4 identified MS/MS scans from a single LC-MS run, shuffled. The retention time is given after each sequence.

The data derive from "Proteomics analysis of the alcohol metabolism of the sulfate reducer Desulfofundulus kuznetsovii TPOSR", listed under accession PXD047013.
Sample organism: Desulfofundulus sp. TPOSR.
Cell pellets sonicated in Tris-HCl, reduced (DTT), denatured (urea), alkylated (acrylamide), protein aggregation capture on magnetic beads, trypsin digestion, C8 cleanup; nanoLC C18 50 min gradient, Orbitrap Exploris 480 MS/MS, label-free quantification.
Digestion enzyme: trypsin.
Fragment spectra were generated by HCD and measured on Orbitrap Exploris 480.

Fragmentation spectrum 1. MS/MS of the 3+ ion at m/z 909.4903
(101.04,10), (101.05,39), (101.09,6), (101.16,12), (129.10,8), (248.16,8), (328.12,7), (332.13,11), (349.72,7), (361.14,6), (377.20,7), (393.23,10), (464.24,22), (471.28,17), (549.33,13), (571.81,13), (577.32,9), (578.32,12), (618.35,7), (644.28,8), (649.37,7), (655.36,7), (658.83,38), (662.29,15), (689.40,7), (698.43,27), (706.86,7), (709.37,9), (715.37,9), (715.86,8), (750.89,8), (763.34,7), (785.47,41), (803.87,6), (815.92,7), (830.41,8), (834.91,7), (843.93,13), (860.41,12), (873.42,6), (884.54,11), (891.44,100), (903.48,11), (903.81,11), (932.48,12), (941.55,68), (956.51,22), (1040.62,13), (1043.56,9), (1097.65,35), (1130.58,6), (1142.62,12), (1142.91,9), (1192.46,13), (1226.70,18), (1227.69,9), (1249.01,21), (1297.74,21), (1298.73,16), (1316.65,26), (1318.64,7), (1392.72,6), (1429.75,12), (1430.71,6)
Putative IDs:
- LDRNGVTTVSSGEIAEGVGVSPAQVRK - 99%
Fragment matches: 129.10 (y1-H2O), 349.72 (y6++), 361.14 (internal-SSGE), 393.23 (y7++), 471.28 (y9++), 549.33 (y11++), 649.37 (y13++), 655.36 (b6), 658.83 (b13++), 698.43 (y6), 706.86 (b14-NH3++), 715.37 (b14++), 750.89 (b15++), 785.47 (y7), 834.91 (b17-H2O++), 843.93 (b17++), 884.54 (y8), 903.48 (parent-H2O+++), 903.81 (parent-NH3+++), 941.55 (y9), 956.51 (b9), 1040.62 (y10), 1043.56 (b10), 1097.65 (y11), 1130.58 (b11), 1226.70 (y12), 1297.74 (y13), 1316.65 (b13), 1429.75 (b14)
Eluted at 22.8 min

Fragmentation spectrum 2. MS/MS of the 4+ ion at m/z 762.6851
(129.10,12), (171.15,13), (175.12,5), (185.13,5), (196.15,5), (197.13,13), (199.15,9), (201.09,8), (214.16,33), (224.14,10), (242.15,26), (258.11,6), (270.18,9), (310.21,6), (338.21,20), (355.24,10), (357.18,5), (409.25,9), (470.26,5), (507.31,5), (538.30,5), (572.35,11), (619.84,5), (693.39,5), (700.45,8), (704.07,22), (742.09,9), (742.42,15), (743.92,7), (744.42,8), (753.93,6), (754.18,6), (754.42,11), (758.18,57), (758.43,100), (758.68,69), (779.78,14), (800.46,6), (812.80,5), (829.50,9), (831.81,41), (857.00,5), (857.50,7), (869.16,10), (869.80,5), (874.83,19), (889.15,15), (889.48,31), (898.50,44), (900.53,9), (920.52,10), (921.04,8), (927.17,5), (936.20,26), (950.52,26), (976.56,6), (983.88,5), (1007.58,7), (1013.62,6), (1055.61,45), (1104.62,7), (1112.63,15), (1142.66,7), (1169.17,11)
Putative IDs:
- QLIAEGVLNPGDKLISEKELAEKLQVGR - 99%
Fragment matches: 175.12 (y1), 185.13 (internal-IA), 201.09 (internal-AE), 214.16 (a2), 224.14 (b2-H2O), 242.15 (b2), 258.11 (internal-AEG), 270.18 (internal-GVL), 338.21 (b3-NH3), 355.24 (b3), 357.18 (internal-AEGV), 409.25 (b4-NH3), 507.31 (y9++), 538.30 (b5-NH3), 572.35 (y5), 693.39 (b7-H2O), 700.45 (y6), 704.07 (y19+++), 742.09 (y20+++), 742.42 (y20+++ 13C), 743.92 (y13++), 744.42 (y13++ 13C), 758.18 (parent-H2O++++), 758.43 (parent-NH3++++), 758.68 (parent-NH3++++ 13C), 779.78 (y21+++), 800.46 (y14++), 812.80 (y22+++), 829.50 (y7), 831.81 (y23+++), 857.00 (y15++), 857.50 (y15++ 13C), 874.83 (y24+++), 889.48 (b17++), 898.50 (y25+++), 900.53 (y8), 920.52 (b9-H2O), 921.04 (y16++), 936.20 (y26+++), 1013.62 (y9), 1055.61 (y19++), 1112.63 (y20++), 1142.66 (y10), 1169.17 (y21++)
Eluted at 33.4 min

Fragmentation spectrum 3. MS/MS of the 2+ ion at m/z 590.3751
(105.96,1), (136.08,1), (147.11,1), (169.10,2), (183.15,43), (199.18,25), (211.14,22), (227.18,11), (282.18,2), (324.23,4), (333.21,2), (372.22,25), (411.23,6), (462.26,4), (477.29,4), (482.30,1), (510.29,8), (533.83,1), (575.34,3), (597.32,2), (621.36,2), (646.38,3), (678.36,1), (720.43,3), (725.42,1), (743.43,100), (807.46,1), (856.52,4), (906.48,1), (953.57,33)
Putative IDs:
- ILPIPAIEVSK - 99%
Fragment matches: 147.11 (y1), 169.10 (internal-PA), 183.15 (internal-LP-CO), 199.18 (a2), 211.14 (internal-LP), 227.18 (b2), 282.18 (internal-IPA), 324.23 (b3), 333.21 (y3), 372.22 (y7++), 411.23 (internal-PAIE), 462.26 (y4), 477.29 (y9++), 510.29 (internal-PAIEV), 533.83 (y10++), 575.34 (y5), 597.32 (internal-PAIEVS), 621.36 (internal-PIPAIE), 646.38 (y6), 725.42 (y7-H2O), 743.43 (y7), 856.52 (y8), 953.57 (y9)
Eluted at 32.1 min

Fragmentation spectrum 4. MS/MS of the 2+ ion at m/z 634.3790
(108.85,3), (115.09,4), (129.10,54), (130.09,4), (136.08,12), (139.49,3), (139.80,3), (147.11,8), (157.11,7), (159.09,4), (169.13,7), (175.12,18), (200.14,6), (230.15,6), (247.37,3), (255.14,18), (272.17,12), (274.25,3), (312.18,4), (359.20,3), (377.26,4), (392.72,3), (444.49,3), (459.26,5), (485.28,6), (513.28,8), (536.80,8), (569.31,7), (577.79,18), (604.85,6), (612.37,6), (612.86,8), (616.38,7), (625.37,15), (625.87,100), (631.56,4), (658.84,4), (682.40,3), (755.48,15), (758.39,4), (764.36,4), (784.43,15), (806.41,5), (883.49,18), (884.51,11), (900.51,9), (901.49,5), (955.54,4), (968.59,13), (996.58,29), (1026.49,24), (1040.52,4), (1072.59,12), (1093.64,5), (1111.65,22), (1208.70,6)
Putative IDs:
- RGVAEGTIVIPR - 99%
Fragment matches: 157.11 (y1-H2O), 175.12 (y1), 255.14 (y2-NH3), 272.17 (y2), 392.72 (b8++), 485.28 (a5), 513.28 (b5), 625.37 (parent-H2O++), 625.87 (parent-NH3++), 755.48 (y7), 784.43 (b8), 883.49 (b9), 884.51 (y8), 955.54 (y9), 968.59 (a10), 996.58 (b10), 1093.64 (b11), 1111.65 (y11)
Eluted at 19.8 min